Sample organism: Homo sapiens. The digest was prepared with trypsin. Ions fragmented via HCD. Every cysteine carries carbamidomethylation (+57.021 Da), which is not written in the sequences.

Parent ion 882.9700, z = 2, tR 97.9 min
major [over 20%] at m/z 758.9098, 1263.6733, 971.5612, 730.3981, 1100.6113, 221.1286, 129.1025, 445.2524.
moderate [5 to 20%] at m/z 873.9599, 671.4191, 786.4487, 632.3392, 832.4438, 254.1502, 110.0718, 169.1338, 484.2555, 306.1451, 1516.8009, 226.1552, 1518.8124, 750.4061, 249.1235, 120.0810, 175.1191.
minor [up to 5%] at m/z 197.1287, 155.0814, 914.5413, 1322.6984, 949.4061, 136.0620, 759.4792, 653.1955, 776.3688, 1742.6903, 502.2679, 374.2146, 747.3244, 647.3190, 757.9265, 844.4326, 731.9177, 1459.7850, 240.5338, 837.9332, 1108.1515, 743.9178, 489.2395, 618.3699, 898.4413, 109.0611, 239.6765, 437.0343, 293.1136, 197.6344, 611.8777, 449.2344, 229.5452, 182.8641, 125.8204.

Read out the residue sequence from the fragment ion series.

Precursor m/z 882.9700, charge 2+, neutral mass 1763.925 Da.

Reading the y ions from the C-terminus, with water plus a proton (19.018) as the start:
y1 175.1191: +156.1013 = R
y3 374.2146: +199.0955 = a gap that may be A + Q (this step gives no order)
y4 445.2524: +71.0378 = A
y6 671.4191: +226.1667 = a gap consistent with L/I + L/I
y7 786.4487: +115.0296 = D
y8 914.5413: +128.0926 = K
y9 971.5612: +57.0199 = G
y10 1100.6113: +129.0501 = E
y11 1263.6733: +163.0620 = Y
y13 1459.7850: +196.1117 = a gap that may be P + V (this step gives no order)
y14 1516.8009: +57.0159 = G
Spacing between the final y ion and MH+: 248.13 = a gap that may be F + T (this step gives no order)

With a proton (1.007) as the starting point, the b ladder from the N-terminus reads:
b2 249.1235: +248.1162 = a gap that may be F + T (this step gives no order)
b3 306.1451: +57.0216 = G
b5 502.2679: +196.1228 = a gap that may be P + V (this step gives no order)

These steps get as far as [248.1162 Da]G[196.1228 Da]YEGKD[226.1667 Da]A[199.0955 Da]R, leaving the gaps open.

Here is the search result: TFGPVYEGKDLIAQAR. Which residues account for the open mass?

TF accounts for the 248.1162 gap (calc. 248.116).
PV accounts for the 196.1228 gap (calc. 196.121).
LI accounts for the 226.1667 gap (calc. 226.168).
QA accounts for the 199.0955 gap (calc. 199.096).
Its calculated mass is 1763.921 Da, and the precursor gives 1763.925.

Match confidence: very high
Labelled peaks:
m/z 758.9098: y14²⁺
m/z 1263.6733: y11
m/z 971.5612: y9
m/z 730.3981: y13²⁺
m/z 1100.6113: y10
m/z 221.1286: a2
m/z 445.2524: y4
m/z 873.9599: precursor-H2O²⁺
m/z 671.4191: y6
m/z 786.4487: y7
m/z 632.3392: y11²⁺
m/z 832.4438: y15²⁺
m/z 254.1502: internal GPV
m/z 169.1338: internal PV-CO
m/z 484.2555: b5-H2O
m/z 306.1451: b3
m/z 1516.8009: y14
m/z 249.1235: b2
m/z 120.0810: imm. F
m/z 175.1191: y1
m/z 197.1287: internal PV
m/z 155.0814: internal GP
m/z 914.5413: y8
m/z 776.3688: b7-H2O
m/z 502.2679: b5
m/z 374.2146: y3
m/z 647.3190: b6-H2O
m/z 1459.7850: y13
m/z 293.1136: internal YE